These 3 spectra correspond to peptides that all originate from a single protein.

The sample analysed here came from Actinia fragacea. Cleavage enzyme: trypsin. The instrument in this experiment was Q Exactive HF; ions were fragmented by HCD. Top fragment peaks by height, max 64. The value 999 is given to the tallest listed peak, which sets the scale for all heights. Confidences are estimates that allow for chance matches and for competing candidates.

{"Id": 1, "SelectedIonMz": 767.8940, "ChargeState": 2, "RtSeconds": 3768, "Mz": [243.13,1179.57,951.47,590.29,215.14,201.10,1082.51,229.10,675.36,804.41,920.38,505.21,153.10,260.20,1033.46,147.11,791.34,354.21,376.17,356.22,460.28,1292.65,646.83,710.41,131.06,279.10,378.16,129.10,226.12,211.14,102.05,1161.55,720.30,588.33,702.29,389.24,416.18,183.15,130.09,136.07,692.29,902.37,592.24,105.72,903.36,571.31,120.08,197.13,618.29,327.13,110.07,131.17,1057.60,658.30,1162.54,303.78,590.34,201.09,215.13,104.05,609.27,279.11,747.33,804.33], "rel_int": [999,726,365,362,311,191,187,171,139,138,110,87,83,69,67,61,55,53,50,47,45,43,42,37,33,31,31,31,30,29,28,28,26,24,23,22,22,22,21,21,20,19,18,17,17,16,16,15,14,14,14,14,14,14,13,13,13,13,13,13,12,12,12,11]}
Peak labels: 102.05 immonium E, 104.05 immonium M, 120.08 immonium F, 129.10 y1-H2O, 130.09 y1-NH3, 147.11 y1, 183.15 int IP-CO, 201.09 int AE, 201.10 int PM-CO, 211.14 int IP, 215.14 a2, 229.10 int PM, 243.13 b2, 260.20 y2, 279.11 int MF, 356.22 b3, 376.17 int PMF, 389.24 y3, 416.18 int ESQA, 460.28 y4, 505.21 int PMFE, 571.31 y5-NH3, 588.33 y5, 590.29 y10++, 592.24 int PMFES, 646.83 y11++, 675.36 y6, 720.30 int PMFESQ, 804.41 y7, 951.47 y8, 1082.51 y9, 1161.55 y10-H2O, 1162.54 y10-NH3, 1179.57 y10, 1292.65 y11
Likeliest peptide: LEIPMFESQAEIK 0.99

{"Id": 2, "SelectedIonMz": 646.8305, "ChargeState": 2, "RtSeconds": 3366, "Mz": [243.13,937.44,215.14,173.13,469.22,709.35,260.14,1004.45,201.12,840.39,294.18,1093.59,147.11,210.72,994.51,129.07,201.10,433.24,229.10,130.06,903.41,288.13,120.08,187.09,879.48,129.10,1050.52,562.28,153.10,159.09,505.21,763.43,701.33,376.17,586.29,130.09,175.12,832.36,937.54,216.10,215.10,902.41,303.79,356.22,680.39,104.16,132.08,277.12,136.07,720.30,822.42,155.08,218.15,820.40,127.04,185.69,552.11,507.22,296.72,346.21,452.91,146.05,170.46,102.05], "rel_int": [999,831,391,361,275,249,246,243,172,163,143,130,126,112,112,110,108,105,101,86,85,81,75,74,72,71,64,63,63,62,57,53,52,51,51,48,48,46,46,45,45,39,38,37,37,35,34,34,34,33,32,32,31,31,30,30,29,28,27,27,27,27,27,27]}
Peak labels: 102.05 immonium E, 120.08 immonium F, 129.10 y1-H2O, 130.09 y1-NH3, 147.11 y1, 201.10 int PM-CO, 201.12 y2-NH3, 215.14 a2, 216.10 int SQ, 218.15 y2, 229.10 int PM, 243.13 b2, 277.12 int FE, 346.21 y3, 356.22 b3, 376.17 int PMF, 433.24 y4, 469.22 y8++, 505.21 int PMFE, 562.28 y5, 709.35 y6, 720.30 int PMFESQ, 840.39 y7, 937.44 y8, 1050.52 y9
Likeliest peptide: LEIPMFESQAK 0.99

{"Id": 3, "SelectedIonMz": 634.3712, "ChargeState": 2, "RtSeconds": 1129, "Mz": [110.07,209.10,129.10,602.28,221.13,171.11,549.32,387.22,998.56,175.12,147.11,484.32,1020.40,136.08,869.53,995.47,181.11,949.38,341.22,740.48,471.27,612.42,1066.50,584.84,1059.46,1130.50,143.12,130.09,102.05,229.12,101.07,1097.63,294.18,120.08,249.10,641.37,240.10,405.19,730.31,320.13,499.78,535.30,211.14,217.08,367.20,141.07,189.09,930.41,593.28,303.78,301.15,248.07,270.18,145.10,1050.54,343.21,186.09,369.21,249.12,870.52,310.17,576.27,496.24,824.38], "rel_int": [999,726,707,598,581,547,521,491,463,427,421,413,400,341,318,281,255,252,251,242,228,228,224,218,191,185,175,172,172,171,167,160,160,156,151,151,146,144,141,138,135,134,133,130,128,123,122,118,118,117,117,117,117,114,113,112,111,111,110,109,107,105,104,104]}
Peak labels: 101.07 immonium Q, 102.05 immonium E, 143.12 a2, 171.11 b2, 175.12 y1, 270.18 b3, 484.32 y4, 499.78 y8++, 549.32 y9++, 584.84 y10++, 612.42 y5, 740.48 y6, 998.56 y8, 1097.63 y9
Likeliest peptide: VAVEEQKPVIR 0.99

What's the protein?
Uncharacterized protein LOC116306924 isoform X3 (LOC116306924, A0A6P8J0F4, Actinia tenebrosa).

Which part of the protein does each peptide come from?
LEIPMFESQAEIK (378-390), VAVEEQKPVIR (451-461), LEIPMFESQAK (632-642).

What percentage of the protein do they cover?
Residues covered: 35; residues in the protein: 1393; coverage: 3%.